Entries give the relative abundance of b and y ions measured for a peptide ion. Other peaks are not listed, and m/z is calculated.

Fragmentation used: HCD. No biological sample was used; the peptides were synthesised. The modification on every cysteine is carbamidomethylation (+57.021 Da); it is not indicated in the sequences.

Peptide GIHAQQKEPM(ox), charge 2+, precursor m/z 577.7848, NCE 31
166.053 11 y1
263.106 100 y2
308.172 31 b3
379.209 16 b4
492.732 70 y8²⁺
495.262 5 b9²⁺
507.267 11 b5
635.326 8 b6
648.302 6 y5
763.421 6 b7
776.361 8 y6
847.398 15 y7
892.464 29 b8

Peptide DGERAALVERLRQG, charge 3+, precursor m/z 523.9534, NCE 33
204.098 12 y2
300.640 12 b6²⁺
315.196 62 y5²⁺
473.283 25 y4
521.312 50 y9²⁺
549.289 25 b10²⁺
556.830 100 y10²⁺
600.274 50 b6
713.358 62 b7

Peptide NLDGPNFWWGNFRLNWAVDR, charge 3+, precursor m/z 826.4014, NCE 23
175.119 3 y1
228.134 51 b2
343.161 11 b3
400.183 8 b4
588.817 1 y9²⁺
645.839 1 y10²⁺
646.331 3 y5
674.349 18 y11²⁺
758.347 4 b7
767.389 20 y12²⁺
860.429 32 y13²⁺
933.963 9 y14²⁺
944.426 3 b8
990.984 3 y15²⁺
1039.511 25 y16²⁺
1068.022 49 y17²⁺
1125.535 100 y18²⁺
1130.505 1 b9

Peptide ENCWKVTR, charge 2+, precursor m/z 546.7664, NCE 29
175.119 30 y1
244.093 17 b2
276.167 64 y2
345.208 9 y5²⁺
375.235 100 y3
404.123 30 b3
425.224 65 y6²⁺
482.245 62 y7²⁺
503.330 93 y4
590.203 3 b4
689.409 88 y5
817.366 5 b6
849.440 56 y6
918.414 3 b7
963.483 5 y7

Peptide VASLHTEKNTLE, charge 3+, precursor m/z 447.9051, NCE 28
148.060 29 y1
171.113 28 b2
254.648 1 b5²⁺
258.145 2 b3
261.145 13 y2
362.192 1 y3
476.235 1 y4
486.243 44 y8²⁺
490.762 4 b9²⁺
508.288 2 b5
541.285 3 b10²⁺
542.785 8 y9²⁺
586.301 52 y10²⁺
597.828 1 b11²⁺
604.330 8 y5
621.820 100 y11²⁺
733.373 4 y6
834.420 12 y7
971.479 4 y8

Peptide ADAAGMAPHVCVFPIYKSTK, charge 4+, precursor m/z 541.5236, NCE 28
147.113 3 y1
187.071 64 b2
258.108 53 b3
313.679 2 y5²⁺
329.146 8 b4
335.193 7 y3
418.747 48 y7²⁺
463.287 6 y4
492.282 13 y8²⁺
493.599 4 y12³⁺
525.950 13 y13³⁺
541.816 10 y9²⁺
549.629 11 y14³⁺
612.316 47 y16³⁺
621.831 2 y10²⁺
626.351 23 y5
635.995 21 y17³⁺
659.674 3 y18³⁺
671.365 3 y11²⁺
739.435 14 y6
739.895 13 y12²⁺
788.421 52 y13²⁺
823.940 31 y14²⁺
836.488 100 y7
889.460 11 y15²⁺
917.971 56 y16²⁺
953.489 14 y17²⁺
983.556 8 y8
1082.625 2 y9
1242.655 5 y10
1341.724 1 y11

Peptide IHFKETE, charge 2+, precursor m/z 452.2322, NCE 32
148.060 25 y1
249.108 12 y2
251.150 41 b2
378.151 2 y3
378.706 3 b6²⁺
395.690 100 y6²⁺
398.219 7 b3
506.246 19 y4
653.314 34 y5
655.356 2 b5
756.404 1 b6
790.373 13 y6

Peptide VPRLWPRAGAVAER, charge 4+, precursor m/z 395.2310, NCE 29
175.119 4 y1
304.162 3 y2
375.199 9 y3
461.265 2 y12³⁺
463.762 10 y9²⁺
474.267 1 y4
493.616 100 y13³⁺
517.306 2 b9²⁺
545.304 2 y5
552.825 11 b10²⁺
602.359 2 b11²⁺
613.344 2 y11²⁺

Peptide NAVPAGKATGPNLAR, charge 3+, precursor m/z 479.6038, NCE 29
175.119 4 y1
186.087 29 b2
246.156 1 y2
285.156 31 b3
464.272 3 y9²⁺
492.783 15 y10²⁺
528.301 12 y11²⁺
570.336 6 y5
576.828 100 y12²⁺
626.362 8 y13²⁺
627.357 14 y6
728.405 23 y7
799.442 34 y8
927.537 2 y9
984.559 10 y10
1055.596 4 y11

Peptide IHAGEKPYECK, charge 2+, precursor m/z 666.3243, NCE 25
147.113 4 y1
251.150 77 b2
307.143 30 y2
322.187 30 b3
379.209 3 b4
436.186 3 y3
508.251 8 b5
513.256 1 b9²⁺
541.253 9 y9²⁺
593.271 10 b10²⁺
599.249 1 y4
609.782 77 y10²⁺
636.346 12 b6
696.302 23 y5
824.397 10 y6
896.462 3 b8
953.440 2 y7
1010.461 31 y8
1025.505 23 b9
1081.498 100 y9
1185.536 4 b10

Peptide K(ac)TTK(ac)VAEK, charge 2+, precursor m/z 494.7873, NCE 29
147.113 19 y1
272.160 36 b2
276.155 10 y2
321.695 1 b5²⁺
347.193 30 y3
359.211 2 y6²⁺
373.208 8 b3
446.261 20 y4
543.314 10 b4
616.366 18 y5
642.382 6 b5
713.419 4 b6
717.414 100 y6
818.462 58 y7
842.462 3 b7